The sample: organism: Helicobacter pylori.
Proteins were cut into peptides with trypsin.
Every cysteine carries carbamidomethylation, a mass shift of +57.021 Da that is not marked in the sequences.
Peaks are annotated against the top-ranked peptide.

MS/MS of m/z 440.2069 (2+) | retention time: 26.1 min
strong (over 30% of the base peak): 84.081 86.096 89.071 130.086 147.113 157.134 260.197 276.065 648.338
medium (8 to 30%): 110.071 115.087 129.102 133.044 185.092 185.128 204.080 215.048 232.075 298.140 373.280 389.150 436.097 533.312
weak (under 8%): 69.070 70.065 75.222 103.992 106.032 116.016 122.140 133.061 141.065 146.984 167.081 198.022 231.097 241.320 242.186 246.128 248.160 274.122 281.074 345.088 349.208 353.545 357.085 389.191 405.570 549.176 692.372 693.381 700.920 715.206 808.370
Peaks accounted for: immonium K-NH3 84.081, immonium L/I 86.096, y1-H2O 129.102, y1-NH3 130.086, immonium C(cam) 133.044, y1 147.113, a2 204.080, b2 232.075, y2-H2O 242.186, y2 260.197, y3 373.280, internal DCI 389.150, internal CDC 436.097, y4 533.312, internal CDCI 549.176, y5 648.338, y6 808.370
Potential peptides:
1. ACDCILK, probability 0.99
Modifications: only the fixed ones
Elemental formula: C35H62N10O12S2
Monoisotopic mass: 878.3990 Da
Precursor error: +0.3 ppm
From protein: Fumarate hydratase class II (fumC, O25883)
Protein positions: 75-81
Precursor neutral mass: 878.399 Da